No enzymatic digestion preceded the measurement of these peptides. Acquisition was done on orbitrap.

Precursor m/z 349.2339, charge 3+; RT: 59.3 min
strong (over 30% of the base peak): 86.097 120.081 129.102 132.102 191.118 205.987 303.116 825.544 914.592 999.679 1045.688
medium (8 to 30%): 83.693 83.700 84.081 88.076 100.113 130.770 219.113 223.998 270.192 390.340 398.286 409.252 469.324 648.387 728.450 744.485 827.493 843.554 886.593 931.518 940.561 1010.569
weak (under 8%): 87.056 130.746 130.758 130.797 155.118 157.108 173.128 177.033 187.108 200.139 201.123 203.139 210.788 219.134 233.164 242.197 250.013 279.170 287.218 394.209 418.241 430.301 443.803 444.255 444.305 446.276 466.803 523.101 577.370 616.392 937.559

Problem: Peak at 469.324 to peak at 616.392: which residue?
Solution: A residue mass of 147.068, that of phenylalanine (F), matches the observed gap of 147.068.

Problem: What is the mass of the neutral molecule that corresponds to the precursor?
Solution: In daltons, 1044.680, from (m/z − 1.00728) × 3.

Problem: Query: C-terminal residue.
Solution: L/I = leucine or isoleucine.

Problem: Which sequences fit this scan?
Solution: RLKAFKVAL (prob. 99%)

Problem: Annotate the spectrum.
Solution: 84.081 immonium K-NH3, 86.097 immonium L/I, 120.081 immonium F, 132.102 y1, 203.139 y2, 242.197 a2, 270.192 b2, 398.286 b3, 430.301 y4, 446.276 int(AFKV), 469.324 b4, 577.370 y5, 616.392 b5, 744.485 b6, 825.544 b7-H2O, 843.554 b7, 886.593 a8, 914.592 b8, 1045.688 precursor